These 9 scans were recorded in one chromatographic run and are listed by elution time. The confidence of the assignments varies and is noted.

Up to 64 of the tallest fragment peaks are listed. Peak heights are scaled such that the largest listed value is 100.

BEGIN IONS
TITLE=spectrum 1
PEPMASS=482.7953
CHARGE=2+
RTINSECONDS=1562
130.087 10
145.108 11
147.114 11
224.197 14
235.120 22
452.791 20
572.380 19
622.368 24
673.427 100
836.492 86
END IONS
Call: KYTVK[Formyl]GLK (confidence 0.80)
Assignments: 147.114 [y1 +K], 572.380 [y5], 673.427 [y6 +T], 836.492 [y7 +Y], 130.087 [y1-NH3]

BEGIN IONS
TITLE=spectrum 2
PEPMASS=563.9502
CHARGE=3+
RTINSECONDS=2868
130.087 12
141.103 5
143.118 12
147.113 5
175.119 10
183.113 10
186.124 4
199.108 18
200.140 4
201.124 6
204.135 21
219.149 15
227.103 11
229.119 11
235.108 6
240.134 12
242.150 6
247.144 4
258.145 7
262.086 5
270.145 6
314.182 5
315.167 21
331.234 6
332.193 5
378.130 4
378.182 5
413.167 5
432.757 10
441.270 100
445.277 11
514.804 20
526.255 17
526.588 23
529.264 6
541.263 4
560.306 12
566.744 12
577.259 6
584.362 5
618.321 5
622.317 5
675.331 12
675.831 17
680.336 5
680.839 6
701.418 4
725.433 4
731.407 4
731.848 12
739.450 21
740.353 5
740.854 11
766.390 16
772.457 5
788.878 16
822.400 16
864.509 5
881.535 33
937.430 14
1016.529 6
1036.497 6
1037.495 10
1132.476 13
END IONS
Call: no reliable match

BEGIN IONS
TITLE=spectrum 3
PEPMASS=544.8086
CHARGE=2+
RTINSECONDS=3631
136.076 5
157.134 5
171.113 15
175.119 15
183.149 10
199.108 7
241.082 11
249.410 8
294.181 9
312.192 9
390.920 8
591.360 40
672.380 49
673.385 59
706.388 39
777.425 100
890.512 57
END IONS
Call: TPIADLK[Formyl]FR (confidence 0.90)
Molecular formula: C50H81N13O14
Theoretical neutral mass: 1087.6026 Da
Bonds covered: 5 of 8
Assignments: 175.119 [y1 +R], 591.360 [y4 +LK[Formyl]F], 706.388 [y5 +D], 777.425 [y6 +A], 890.512 [y7 +I], 199.108 [b2 +TP], 312.192 [b3 +I], 294.181 [b3-H2O], 171.113 [a2]

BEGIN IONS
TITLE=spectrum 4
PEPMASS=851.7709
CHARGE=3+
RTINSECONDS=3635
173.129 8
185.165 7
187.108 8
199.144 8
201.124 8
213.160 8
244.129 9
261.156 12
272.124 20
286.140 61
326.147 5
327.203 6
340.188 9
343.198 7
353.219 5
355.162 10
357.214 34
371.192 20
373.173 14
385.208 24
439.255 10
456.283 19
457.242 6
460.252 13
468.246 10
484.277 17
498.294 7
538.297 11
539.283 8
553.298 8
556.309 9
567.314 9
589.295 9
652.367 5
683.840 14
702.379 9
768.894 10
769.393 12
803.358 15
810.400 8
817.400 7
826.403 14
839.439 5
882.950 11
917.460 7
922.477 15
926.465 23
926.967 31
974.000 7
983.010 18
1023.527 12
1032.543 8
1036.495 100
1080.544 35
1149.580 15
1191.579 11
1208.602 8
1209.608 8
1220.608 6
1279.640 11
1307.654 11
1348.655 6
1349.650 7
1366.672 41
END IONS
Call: IGDVVLSIDGISAQGM[Carbamidomethyl]THLEAQNK (confidence 0.25) or IGDVVLSID[Carbamidomethyl]GISAQGMTHLEAQNK (confidence 0.10)
These differ only in where the modification sits.
Assignments for the leading candidate: 261.156 [y2 +NK], 460.252 [y4 +AQ], 589.295 [y5 +E], 702.379 [y6 +L], 839.439 [y7 +H], 1220.608 [y23²⁺], 286.140 [b3 +IGD], 385.208 [b4 +V], 484.277 [b5 +V], 926.465 [b18²⁺], 983.010 [b19²⁺ +L], 244.129 [y2-NH3], 922.477 [y8-H2O], 917.460 [b18-H2O²⁺], 974.000 [b19-H2O²⁺], 357.214 [a4], 456.283 [a5], 272.124 [internal GDV], 371.192 [internal GDVV], 373.173 [internal SIDG], 926.967 [b18²⁺ iso1]

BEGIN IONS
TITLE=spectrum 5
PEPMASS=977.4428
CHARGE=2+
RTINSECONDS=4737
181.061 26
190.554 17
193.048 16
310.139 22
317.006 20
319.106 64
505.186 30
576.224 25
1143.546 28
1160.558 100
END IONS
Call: [Carbamidomethyl]-NM[Oxidation]WAAFPPDVGGNVDYK (confidence 0.40)
Assignments: 1160.558 [y11], 319.106 [b2 +[Carbamidomethyl]-NM[Oxidation]], 505.186 [b3 +W], 576.224 [b4 +A], 1143.546 [y11-NH3], 310.139 [internal PPD]

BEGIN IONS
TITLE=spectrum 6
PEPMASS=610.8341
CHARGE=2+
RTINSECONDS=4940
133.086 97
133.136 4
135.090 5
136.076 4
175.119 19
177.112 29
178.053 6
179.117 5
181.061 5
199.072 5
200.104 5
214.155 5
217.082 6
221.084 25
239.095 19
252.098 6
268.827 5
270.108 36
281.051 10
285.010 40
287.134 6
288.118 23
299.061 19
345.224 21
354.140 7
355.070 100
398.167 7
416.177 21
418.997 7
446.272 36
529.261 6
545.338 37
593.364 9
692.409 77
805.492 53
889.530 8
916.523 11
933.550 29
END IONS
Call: [Formyl]-TSAQLFVTGIR (confidence 0.80)
Assignments: 175.119 [y1 +R], 345.224 [y3 +GI], 446.272 [y4 +T], 545.338 [y5 +V], 692.409 [y6 +F], 805.492 [y7 +L], 933.550 [y8 +Q], 217.082 [b2 +[Formyl]-TS], 288.118 [b3 +A], 416.177 [b4 +Q], 529.261 [b5 +L], 916.523 [y8-NH3], 199.072 [b2-H2O], 270.108 [b3-H2O], 398.167 [b4-H2O], 200.104 [internal AQ], 287.134 [internal SAQ]

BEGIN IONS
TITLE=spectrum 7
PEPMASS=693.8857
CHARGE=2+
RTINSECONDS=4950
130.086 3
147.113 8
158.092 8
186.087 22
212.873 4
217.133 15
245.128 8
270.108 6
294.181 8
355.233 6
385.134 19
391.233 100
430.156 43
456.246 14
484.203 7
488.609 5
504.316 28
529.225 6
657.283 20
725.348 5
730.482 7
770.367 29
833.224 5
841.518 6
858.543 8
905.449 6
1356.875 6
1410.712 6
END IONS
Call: [Carbamidomethyl]-AGEDVQLLIPFK (confidence 0.75)
Assignments: 147.113 [y1 +K], 294.181 [y2 +F], 391.233 [y3 +P], 504.316 [y4 +I], 730.482 [y6 +LL], 858.543 [y7 +Q], 186.087 [b2 +[Carbamidomethyl]-AG], 430.156 [b4 +ED], 529.225 [b5 +V], 657.283 [b6 +Q], 770.367 [b7 +L], 130.086 [y1-NH3], 841.518 [y7-NH3], 158.092 [a2], 217.133 [internal PF-CO], 245.128 [internal PF], 355.233 [internal QLL], 456.246 [internal DVQL]

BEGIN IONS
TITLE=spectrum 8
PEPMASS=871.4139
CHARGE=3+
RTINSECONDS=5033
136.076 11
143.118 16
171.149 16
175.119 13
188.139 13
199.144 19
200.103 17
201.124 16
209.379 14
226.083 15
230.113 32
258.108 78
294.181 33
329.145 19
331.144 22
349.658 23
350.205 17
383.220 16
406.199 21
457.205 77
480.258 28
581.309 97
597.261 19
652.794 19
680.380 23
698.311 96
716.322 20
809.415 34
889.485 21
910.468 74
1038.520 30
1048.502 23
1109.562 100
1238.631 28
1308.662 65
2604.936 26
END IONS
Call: [Carbamidomethyl]-AEAGASATLSC[Carbamidomethyl]EVAQAQTEVTWFK (confidence 0.70)
Assignments: 294.181 [y2 +FK], 480.258 [y3 +W], 581.309 [y4 +T], 680.380 [y5 +V], 809.415 [y6 +E], 910.468 [y7 +T], 1038.520 [y8 +Q], 1109.562 [y9 +A], 1308.662 [y11 +AQ], 258.108 [b2 +[Carbamidomethyl]-AE], 329.145 [b3 +A], 457.205 [b5 +GA], 716.322 [b8 +SAT], 597.261 [b7-H2O], 698.311 [b8-H2O], 230.113 [a2], 200.103 [internal AQ], 201.124 [internal LS]

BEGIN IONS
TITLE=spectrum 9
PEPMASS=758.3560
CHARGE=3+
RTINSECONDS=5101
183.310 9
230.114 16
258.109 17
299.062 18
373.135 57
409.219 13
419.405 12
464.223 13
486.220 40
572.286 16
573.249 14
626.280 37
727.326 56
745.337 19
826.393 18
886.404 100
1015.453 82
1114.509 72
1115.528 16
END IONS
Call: [Carbamidomethyl]-AEDLSATVTDVVEGQEYSFR (confidence 0.75)
Assignments: 409.219 [y3 +SFR], 572.286 [y4 +Y], 886.404 [y7 +GQE], 1015.453 [y8 +E], 1114.509 [y9 +V], 258.109 [b2 +[Carbamidomethyl]-AE], 373.135 [b3 +D], 486.220 [b4 +L], 573.249 [b5 +S], 745.337 [b7 +AT], 626.280 [b6-H2O], 727.326 [b7-H2O], 826.393 [b8-H2O], 230.114 [a2]

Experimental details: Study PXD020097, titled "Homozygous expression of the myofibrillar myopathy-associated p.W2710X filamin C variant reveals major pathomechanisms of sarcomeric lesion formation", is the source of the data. The analysed material came from Mus musculus. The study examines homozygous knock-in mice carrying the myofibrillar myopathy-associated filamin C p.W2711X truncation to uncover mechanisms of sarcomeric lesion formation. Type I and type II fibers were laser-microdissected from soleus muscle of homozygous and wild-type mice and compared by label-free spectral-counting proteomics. Experimental condition: material: soleus muscle fiber sarcoplasm, laser-microdissected; extract: tryptic digest. The peptides result from digestion with trypsin. The peptides were measured on Q Exactive.